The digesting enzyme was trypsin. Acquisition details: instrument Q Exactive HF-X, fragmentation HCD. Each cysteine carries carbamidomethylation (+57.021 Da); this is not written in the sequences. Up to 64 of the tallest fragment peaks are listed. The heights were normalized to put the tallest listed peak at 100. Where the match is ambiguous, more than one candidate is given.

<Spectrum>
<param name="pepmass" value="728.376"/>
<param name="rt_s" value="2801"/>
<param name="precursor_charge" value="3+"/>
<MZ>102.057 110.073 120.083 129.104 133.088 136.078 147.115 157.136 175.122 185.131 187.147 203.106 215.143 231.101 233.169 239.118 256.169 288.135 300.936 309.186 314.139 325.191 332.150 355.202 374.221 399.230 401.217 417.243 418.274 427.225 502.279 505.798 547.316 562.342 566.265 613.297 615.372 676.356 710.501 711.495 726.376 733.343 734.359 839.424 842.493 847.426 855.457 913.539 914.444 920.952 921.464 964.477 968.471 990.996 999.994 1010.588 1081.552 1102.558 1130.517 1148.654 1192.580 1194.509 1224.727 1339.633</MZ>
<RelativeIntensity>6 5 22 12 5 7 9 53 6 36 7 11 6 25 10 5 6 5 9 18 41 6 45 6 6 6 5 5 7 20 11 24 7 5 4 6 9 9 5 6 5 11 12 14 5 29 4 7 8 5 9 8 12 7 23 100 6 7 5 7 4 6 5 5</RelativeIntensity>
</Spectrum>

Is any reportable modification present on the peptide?
No, none.

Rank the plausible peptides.
AIASFPEKEEIEYEEGTIK
Posterior probability: 99%

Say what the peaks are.
mz,ion
102.057,imm. E
120.083,imm. F
129.104,y1-H2O
136.078,imm. Y
147.115,y1
157.136,a2
185.131,b2
256.169,b3
325.191,b4-H2O
355.202,internal PEK
418.274,y4
547.316,y5
676.356,y6
726.376,internal PEKEEI
839.424,y7
847.426,y14++
920.952,y15++
964.477,y16++
968.471,y8
990.996,y17-H2O++
999.994,y17++
1081.552,y9
1102.558,b10
1192.580,y10-H2O
1339.633,y11

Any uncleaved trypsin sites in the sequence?
1 in total, after K8.

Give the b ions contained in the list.
b2, b3 and b10.